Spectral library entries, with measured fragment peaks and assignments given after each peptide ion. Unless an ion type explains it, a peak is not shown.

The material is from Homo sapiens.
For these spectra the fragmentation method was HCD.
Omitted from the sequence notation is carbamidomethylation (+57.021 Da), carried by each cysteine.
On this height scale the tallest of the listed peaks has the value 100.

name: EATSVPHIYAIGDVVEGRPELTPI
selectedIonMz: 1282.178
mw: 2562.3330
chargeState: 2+
moz: [1728.9214, 1565.8663, 1494.8162, 1381.7380, 1324.7156, 1209.6892, 1110.6155, 1069.5275, 1038.5651, 1011.5536, 998.4983, 882.5093, 835.4343, 817.4184, 807.4417, 722.3493, 704.3371, 695.3937, 582.3058, 511.2682, 470.2255, 389.1677, 371.1579, 348.2049, 302.1353, 284.1265, 235.1199, 229.1558, 229.1185, 207.1245, 201.0874]
i: [34, 23, 14, 46, 9, 31, 10, 9, 16, 8, 9, 23, 9, 9, 12, 11, 8, 9, 19, 9, 7, 12, 37, 29, 6, 7, 100, 16, 5, 13, 7]
assignment: ["y16", "y15", "y14", "y13", "y12", "y11", "y10", "b10", "y19++", "y9", "b9", "y8", "b8", "b8-H2O", "a8", "b7", "b7-H2O", "int PHIYAI", "int PHIYA", "int PHIY", "b5-H2O", "b4", "b4-H2O", "int PHI", "b3", "b3-H2O", "int PH", "y2", "int VE", "int PH-CO", "b2"]
Estimated confidence: 99%

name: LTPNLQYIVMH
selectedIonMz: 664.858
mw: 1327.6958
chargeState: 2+
moz: [1114.5787, 1017.5241, 1000.4905, 903.4798, 830.4514, 812.4357, 790.3936, 773.3697, 729.3972, 662.3359, 616.3126, 608.3163, 557.7928, 549.2800, 518.3032, 504.2839, 499.2725, 453.2477, 408.2296, 405.2158, 386.1875, 376.2253, 325.1886, 287.1187, 277.1556, 269.1078, 242.1508, 215.1402, 212.1041, 187.1452, 184.1092, 156.0777, 136.0765, 110.0722]
i: [35, 23, 3, 34, 3, 4, 22, 13, 18, 37, 19, 8, 100, 11, 3, 5, 19, 20, 4, 8, 29, 6, 36, 40, 4, 6, 3, 24, 66, 38, 8, 79, 4, 17]
assignment: ["y9", "y8", "y8-NH3", "y7", "b7", "b7-H2O", "y6", "y6-NH3", "int PNLQYI", "y5", "int PNLQY", "y10++", "y9++", "y9-NH3++", "int LQYI", "int QYIV", "y4", "int PNLQ", "b4-H2O", "int LQY", "y3", "int YIV", "int PNL", "y2", "int YI", "y2-H2O", "int LQ", "b2", "int PN", "a2", "int PN-CO", "y1", "imm Y", "imm H"]
Estimated confidence: 99%

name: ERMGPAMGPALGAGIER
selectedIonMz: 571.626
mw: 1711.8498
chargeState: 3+
moz: [998.4521, 970.4548, 940.5235, 883.5024, 830.3641, 812.3661, 802.3703, 786.4440, 773.3427, 745.3456, 715.4086, 642.3015, 614.3104, 602.3263, 585.2903, 556.2781, 545.3060, 474.2686, 464.2091, 442.2528, 417.2455, 415.6831, 358.2094, 304.1622, 301.6699, 269.1246, 226.1182, 189.0692]
i: [26, 9, 11, 13, 42, 3, 7, 18, 14, 11, 33, 19, 7, 100, 2, 2, 10, 16, 5, 10, 2, 2, 2, 2, 1, 1, 3, 3]
assignment: ["b10", "a10", "y10", "y9", "b8", "b8-H2O", "a8", "y8", "b7", "a7", "y7", "b6", "a6", "y6", "y6-NH3", "b11++", "y5", "y4", "b9++", "y9++", "y3", "b8++", "y7++", "y2", "y6++", "b2-NH3", "int GPA", "int MG"]
Estimated confidence: 99%